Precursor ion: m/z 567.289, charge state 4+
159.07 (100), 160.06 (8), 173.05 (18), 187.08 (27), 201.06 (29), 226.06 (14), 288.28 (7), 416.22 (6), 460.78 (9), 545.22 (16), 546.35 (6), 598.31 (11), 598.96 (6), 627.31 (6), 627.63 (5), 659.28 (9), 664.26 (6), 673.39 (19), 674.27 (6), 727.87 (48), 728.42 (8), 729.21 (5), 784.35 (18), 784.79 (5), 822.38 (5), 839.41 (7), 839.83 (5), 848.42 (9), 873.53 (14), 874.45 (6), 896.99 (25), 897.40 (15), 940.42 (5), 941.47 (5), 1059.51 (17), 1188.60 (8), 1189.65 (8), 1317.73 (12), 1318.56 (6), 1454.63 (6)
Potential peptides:
* SVAESPQLHEEE[Carbamidomethyl]SLKEQLR, probability 0.55
* SVAESPQLHEE[Carbamidomethyl]ESLKEQLR, probability 0.20
* SVAESPQLHE[Carbamidomethyl]EESLKEQLR, probability 0.10
The doubt is over which residue is modified.
Measured neutral mass: 2265.127 Da
Peak labels, taking the likeliest candidate: a2+ (159.07), b2+ (187.08), y2+ (288.28), y3+ (416.22), y4+ (545.22), y4+ 13C (546.35), y14+++ (598.31), y15+++ (627.31), y10++ (659.28), y5+ (673.39), y5+ 13C (674.27), y11++ (727.87), y12++ (784.35), y13-H2O++ (839.41), y13++ (848.42), y7+ (873.53), y7+ 13C (874.45), y14++ (896.99), y15++ (940.42), y8+ (1059.51), y9+ (1188.60), y9+ 13C (1189.65), y10+ (1317.73), y10+ 13C (1318.56), y11+ (1454.63)

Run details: The protease here was trypsin. The method of fragmentation was HCD. Fragment tolerance: 0.5 m/z.